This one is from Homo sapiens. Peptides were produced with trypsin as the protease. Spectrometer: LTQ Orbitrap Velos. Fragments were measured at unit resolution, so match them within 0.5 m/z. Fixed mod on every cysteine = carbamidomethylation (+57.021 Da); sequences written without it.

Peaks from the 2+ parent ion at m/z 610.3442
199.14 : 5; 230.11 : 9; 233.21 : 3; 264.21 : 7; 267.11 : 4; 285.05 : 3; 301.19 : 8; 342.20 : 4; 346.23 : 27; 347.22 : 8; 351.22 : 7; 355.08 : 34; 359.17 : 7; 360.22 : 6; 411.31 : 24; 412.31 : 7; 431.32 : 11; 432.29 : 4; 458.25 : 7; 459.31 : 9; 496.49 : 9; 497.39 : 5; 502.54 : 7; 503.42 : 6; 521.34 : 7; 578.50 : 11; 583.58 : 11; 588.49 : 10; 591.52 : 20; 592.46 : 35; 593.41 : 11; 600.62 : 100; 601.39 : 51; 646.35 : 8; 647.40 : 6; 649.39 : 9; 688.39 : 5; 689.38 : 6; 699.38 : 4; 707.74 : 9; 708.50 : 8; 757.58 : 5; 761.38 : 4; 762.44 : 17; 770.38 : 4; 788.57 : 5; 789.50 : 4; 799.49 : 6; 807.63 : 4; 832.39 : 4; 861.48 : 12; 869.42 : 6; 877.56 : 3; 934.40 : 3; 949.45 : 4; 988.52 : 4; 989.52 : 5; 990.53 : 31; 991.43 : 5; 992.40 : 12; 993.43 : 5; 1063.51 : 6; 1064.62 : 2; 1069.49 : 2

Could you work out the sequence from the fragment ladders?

Precursor: m/z 610.3442; charge: 2+; neutral mass: 1218.674 Da.

y-ion ladder, read starting at the C-terminus, from H2O plus a proton (19.018):
y ion 351.22: +332.20 = unidentified residues
y ion 521.34: +170.12 = possibly A + V, or G + L/I (order not shown)
y ion 649.39: +128.05 = K/Q
y ion 762.44: +113.05 = L/I
y ion 861.48: +99.04 = V
y ion 990.53: +129.05 = E
Taking the last y ion from MH+ leaves 229.15 = possibly D + N, or K/Q + T (order not shown)

b ladder, starting at 1.007 for a proton, read from the N-terminus:
b2 230.11: +229.10 = possibly D + N, or K/Q + T (order not shown)
b3 359.17: +129.06 = E
b4 458.25: +99.08 = V
b6 699.38: +241.13 = possibly K/Q + L/I (order not shown)
b7 770.38: +71.00 = A
b8 869.42: +99.04 = V
b10 1069.49: +200.07 = possibly A + E, or L/I + S, or T + V (order not shown)
Subtracting water and the last b ion from MH+: 132.18 = unidentified residues

Partial sequence: <gap 229.10>EVL(K/Q)AV<gap 200.07><gap 132.18>. Each L may be isoleucine.

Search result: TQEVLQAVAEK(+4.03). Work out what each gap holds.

229.10 = TQ (calculated 229.106)
200.07 = AE (calculated 200.080)
132.18 = K(+4.03) (calculated 132.120)
The whole peptide comes to 1218.676 Da, against 1218.674 measured.

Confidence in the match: 0.99
Assigned peaks: 230.11 [b2]; 342.20 [b3-NH3]; 351.22 [y3]; 359.17 [b3]; 431.32 [y8^2]; 458.25 [b4]; 521.34 [y5]; 649.39 [y6]; 699.38 [b6]; 762.44 [y7]; 770.38 [b7]; 861.48 [y8]; 869.42 [b8]; 990.53 [y9]; 991.43 [y9 13C]; 1069.49 [b10]